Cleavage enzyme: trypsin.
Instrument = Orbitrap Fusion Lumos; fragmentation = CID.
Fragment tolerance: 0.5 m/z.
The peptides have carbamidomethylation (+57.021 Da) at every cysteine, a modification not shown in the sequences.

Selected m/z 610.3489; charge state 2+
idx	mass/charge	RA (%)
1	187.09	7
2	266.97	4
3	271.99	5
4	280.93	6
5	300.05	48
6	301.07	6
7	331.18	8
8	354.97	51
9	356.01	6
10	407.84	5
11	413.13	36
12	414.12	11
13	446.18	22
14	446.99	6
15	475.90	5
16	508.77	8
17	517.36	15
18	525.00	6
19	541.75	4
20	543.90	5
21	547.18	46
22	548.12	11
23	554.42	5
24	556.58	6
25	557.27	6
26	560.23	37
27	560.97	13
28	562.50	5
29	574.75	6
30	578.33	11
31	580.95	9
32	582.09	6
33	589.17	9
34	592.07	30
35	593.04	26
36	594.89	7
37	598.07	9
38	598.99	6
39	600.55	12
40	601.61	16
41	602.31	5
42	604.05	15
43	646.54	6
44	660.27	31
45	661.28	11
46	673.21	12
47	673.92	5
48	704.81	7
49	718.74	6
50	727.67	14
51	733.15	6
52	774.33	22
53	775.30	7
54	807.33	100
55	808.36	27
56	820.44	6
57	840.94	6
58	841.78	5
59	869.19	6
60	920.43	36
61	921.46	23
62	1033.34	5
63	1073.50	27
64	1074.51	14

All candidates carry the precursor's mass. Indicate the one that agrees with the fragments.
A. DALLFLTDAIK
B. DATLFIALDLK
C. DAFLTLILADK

A
For the b and y ions, the match counts are 15 for A, 6 for B and 9 for C.

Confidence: secure, 99%
Matched peaks: 807.33 = y(7); 300.05 = b(3); 547.18 = y(5); 560.23 = b(5); 413.13 = b(4); 920.43 = y(8); 660.27 = y(6); 1073.50 = b(10); 808.36 = y(7) M+1; 921.46 = y(8) M+1; 446.18 = y(4); 774.33 = b(7); 517.36 = y(9)++; 1074.51 = b(10) M+1; 673.21 = b(6); 414.12 = b(4) M+1; 661.28 = y(6) M+1; 548.12 = y(5) M+1; 331.18 = y(3); 775.30 = b(7) M+1; 187.09 = b(2); 446.99 = y(4) M+1; 271.99 = a(3)